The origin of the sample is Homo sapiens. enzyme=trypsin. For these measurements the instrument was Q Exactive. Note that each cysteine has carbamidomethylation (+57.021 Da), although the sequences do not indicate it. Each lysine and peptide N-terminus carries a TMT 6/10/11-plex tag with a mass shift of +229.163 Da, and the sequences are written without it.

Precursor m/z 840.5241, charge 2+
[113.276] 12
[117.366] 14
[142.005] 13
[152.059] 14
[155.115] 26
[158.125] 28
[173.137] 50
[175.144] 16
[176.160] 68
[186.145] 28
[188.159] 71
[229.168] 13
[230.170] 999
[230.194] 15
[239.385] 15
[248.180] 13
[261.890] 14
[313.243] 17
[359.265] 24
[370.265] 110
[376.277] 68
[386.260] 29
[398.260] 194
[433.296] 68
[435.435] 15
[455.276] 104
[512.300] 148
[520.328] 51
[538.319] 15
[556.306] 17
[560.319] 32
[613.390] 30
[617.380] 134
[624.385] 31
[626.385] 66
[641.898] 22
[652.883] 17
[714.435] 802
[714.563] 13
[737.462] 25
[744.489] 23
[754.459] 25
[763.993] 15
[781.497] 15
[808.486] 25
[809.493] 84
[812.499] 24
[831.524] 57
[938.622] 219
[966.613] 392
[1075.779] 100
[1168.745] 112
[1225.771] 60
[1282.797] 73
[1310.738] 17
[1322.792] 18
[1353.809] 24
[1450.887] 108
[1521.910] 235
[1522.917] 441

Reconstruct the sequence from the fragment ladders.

Precursor at m/z 840.5241 and 2+, hence neutral mass 1679.034 Da.

y ions read from the C-terminal end; the starting point is water plus a proton (19.018):
y1 376.277: +357.259 = K(+229.16)
y2 433.296: +57.019 = G
y3 520.328: +87.032 = S
y4 617.380: +97.052 = P
y5 714.435: +97.055 = P
y7 1168.745: +454.310 = a gap that fits K(+229.16) + P (order open)
y8 1225.771: +57.026 = G
y9 1282.797: +57.026 = G
Between the last y ion and the whole peptide (MH+): 397.24 = a gap that fits A + P, after taking off the terminal +229.16 (order open)

b ions read from the N-terminal end; the starting point is a proton (1.007):
b2 398.260: +397.253 = a gap that fits A + P, after taking off the terminal +229.16 (order open)
b3 455.276: +57.016 = G
b4 512.300: +57.024 = G
b6 966.613: +454.313 = a gap that fits K(+229.16) + P (order open)

Together the steps give [gap 397.253]GG[gap 454.313]PPSGK, with each open stretch written as its mass.

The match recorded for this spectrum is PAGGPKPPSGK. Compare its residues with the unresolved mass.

(tmt)-PA weighs 397.253, for the gap of 397.253.
PK(tmt) weighs 454.311, for the gap of 454.313.
The peptide's calculated mass is 1679.034 Da.

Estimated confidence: 99%
Fragment ions: 230.170 is whole tag, 370.265 is a2, 376.277 is y1, 398.260 is b2, 433.296 is y2, 455.276 is b3, 512.300 is b4, 520.328 is y3, 613.390 is y8²⁺, 617.380 is y4, 624.385 is b9²⁺, 641.898 is y9²⁺, 652.883 is b10²⁺, 714.435 is y5, 831.524 is parent-H2O²⁺, 938.622 is a6, 966.613 is b6, 1168.745 is y7, 1225.771 is y8, 1282.797 is y9, 1353.809 is y10